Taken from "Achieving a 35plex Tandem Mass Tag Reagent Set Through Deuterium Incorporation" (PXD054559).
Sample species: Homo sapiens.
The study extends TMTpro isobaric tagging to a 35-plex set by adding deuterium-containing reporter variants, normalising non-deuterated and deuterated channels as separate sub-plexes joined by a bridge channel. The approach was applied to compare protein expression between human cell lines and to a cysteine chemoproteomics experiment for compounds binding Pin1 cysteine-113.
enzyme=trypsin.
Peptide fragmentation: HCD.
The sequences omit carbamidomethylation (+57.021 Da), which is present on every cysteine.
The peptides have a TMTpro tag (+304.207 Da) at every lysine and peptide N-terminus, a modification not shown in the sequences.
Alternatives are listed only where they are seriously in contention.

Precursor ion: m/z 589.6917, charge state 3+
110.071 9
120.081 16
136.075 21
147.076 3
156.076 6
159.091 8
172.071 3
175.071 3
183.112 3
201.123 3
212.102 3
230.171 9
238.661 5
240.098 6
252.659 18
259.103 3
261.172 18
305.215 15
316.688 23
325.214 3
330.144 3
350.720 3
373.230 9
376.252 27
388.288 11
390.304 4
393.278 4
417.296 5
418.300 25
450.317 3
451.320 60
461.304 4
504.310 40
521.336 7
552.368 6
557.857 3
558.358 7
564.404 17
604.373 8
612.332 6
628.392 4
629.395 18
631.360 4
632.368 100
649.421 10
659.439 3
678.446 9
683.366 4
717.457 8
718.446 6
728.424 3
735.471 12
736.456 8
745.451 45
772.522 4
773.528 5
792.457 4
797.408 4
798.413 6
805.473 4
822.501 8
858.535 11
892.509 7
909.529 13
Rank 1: AQQLLSSGNLK
P(correct): 0.99
Runners-up: nothing close
Modified residues: only the fixed ones
Elemental formula: C65[13C]14H137N17[15N]4O23
Calculated mass: 1766.0547 Da
Precursor mass error: -0.8 ppm
Bond coverage: 10 of 10
Taxon: Homo sapiens
Measured neutral mass: 1766.053 Da
Order not shown by the fragments: none
Annotated peaks:
632.37 b3
451.32 y1
745.45 b4
504.31 b2
376.25 b1
564.40 y2
305.22 tag ion
909.53 y6
735.47 y4
858.54 b5
678.45 y3
822.50 y5
604.37 a3
717.46 y4-H2O
892.51 y6-NH3
718.45 y4-NH3
805.47 y5-NH3
172.07 int GN
175.07 int SS
201.12 int LS
183.11 int LS-H2O
728.42 b4-NH3
147.08 int SS-CO
259.10 int SGN